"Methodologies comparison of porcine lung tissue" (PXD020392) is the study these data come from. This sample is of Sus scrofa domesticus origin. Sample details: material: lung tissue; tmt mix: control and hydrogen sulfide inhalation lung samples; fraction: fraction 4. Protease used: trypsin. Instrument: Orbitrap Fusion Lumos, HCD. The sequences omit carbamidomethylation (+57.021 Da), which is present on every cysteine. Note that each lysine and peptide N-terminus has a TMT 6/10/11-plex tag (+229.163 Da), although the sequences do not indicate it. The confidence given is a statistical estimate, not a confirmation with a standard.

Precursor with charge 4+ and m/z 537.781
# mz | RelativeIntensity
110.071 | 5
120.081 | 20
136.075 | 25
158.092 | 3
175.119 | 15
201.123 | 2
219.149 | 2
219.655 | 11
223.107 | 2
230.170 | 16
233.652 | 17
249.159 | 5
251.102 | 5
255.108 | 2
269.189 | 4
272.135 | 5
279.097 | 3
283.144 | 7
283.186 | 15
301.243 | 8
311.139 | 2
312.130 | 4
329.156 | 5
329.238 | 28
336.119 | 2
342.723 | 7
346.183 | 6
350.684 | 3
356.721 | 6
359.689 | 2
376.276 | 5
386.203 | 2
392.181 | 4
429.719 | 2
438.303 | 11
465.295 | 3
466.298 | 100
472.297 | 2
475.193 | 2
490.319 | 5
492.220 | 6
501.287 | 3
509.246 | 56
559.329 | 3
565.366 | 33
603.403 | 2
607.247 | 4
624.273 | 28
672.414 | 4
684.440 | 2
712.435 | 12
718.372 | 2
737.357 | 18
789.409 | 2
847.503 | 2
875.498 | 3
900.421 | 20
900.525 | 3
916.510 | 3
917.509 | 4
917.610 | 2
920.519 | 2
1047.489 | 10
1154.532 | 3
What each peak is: {"y1 +K": 376.276, "y2 +N": 490.319, "y3 +L": 603.403, "b4": 718.372, "b4++": 359.689, "b5 +A": 789.409, "b8 +SYD": 1154.532, "b4-H2O++": 350.684, "b5-H2O++": 386.203, "b6-H2O++": 429.719, "immonium H": 110.071, "immonium Y": 136.075, "cleaved tag": 230.170}
Top candidate: HSYTASYDIYDLNK - high
Modified residues: only the fixed ones | Formula: C92[13C]8H148N20[15N]2O30 | Calculated monoisotopic mass: 2147.0941 Da